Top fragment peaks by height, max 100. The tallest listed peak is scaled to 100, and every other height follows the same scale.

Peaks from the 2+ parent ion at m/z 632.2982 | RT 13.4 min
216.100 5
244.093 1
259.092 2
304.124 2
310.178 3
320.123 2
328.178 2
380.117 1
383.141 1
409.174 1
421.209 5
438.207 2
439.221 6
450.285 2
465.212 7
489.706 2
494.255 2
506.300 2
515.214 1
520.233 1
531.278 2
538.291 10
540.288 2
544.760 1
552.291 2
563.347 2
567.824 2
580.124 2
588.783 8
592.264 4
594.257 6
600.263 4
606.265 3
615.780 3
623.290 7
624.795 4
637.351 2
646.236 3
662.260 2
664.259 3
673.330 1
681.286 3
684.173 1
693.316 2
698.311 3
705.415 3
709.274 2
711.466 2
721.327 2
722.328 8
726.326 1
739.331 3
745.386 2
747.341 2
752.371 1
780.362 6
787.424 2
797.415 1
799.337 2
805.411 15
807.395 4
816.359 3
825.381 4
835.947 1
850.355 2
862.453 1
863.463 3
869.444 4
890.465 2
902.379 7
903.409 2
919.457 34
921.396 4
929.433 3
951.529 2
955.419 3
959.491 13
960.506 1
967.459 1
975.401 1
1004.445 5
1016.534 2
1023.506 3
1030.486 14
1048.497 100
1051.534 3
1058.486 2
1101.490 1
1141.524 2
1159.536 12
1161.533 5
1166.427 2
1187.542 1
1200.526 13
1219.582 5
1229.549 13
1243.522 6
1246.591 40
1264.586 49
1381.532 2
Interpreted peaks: 310.178 -> y(2); 439.221 -> y(3); 538.291 -> y(4); 805.411 -> y(7); 919.457 -> y(8); 1048.497 -> y(9); 588.783 -> y(10)(2+); 216.100 -> b(2); 825.381 -> b(8); 421.209 -> y(3)-H2O; 1030.486 -> y(9)-H2O; 1159.536 -> y(10)-NH3; 709.274 -> b(7)-NH3; 623.290 -> parent-H2O(2+); 244.093 -> EN internal
ID: SQEND[Dehydrated]GIVEYK [0.85]
Modified residues: dehydration on D5; Elemental formula: C54H82N14O21; Mass error: +3.1 ppm; Intensity explained: 40%; Cleavages seen: 7 of 10; Precursor neutral mass: 1262.582 Da; Order not fixed by the main ion series: D5-I7, Y10-K11

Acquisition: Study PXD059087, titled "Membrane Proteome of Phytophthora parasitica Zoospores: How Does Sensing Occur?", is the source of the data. Sample from Phytophthora nicotianae. Conditions of this sample: material: zoospore flagella membrane fraction; time: zoospore stage; medium: V8 liquid medium, then 2% water agar for 7 days, zoospores released in water; extract: membrane-enriched (Mem-PER), SDS-PAGE gel band in-gel tryptic digest. The protease used was trypsin. Instrument = timsTOF Pro.